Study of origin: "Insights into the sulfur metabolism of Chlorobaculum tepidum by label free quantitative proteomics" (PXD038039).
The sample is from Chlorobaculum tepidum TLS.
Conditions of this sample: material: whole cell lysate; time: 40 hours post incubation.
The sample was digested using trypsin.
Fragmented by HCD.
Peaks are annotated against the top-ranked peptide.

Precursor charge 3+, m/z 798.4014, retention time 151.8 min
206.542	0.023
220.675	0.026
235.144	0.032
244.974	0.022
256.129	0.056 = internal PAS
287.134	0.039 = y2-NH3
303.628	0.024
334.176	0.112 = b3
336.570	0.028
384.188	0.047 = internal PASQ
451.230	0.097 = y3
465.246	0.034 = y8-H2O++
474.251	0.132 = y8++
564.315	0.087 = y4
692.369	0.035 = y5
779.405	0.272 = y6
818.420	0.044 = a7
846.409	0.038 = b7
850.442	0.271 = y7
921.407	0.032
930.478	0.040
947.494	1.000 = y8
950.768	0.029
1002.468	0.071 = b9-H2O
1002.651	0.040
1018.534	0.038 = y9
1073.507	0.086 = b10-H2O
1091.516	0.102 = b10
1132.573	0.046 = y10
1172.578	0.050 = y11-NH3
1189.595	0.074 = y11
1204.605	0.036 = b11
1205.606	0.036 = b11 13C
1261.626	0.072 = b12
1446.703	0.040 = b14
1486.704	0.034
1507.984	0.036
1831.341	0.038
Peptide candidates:
1) GLYVFEHSSALGNAPASQLFER (prob. 99%)
PTMs: none; Chemical formula: C108H161N29O33; Calculated mass: 2392.1812 Da; Mass error: +0.5 ppm; Explained intensity: 88%; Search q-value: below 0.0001; From protein: CRISPR-associated protein, TM1801 family (CT1132, Q8KDC2); Measured neutral mass: 2392.182 Da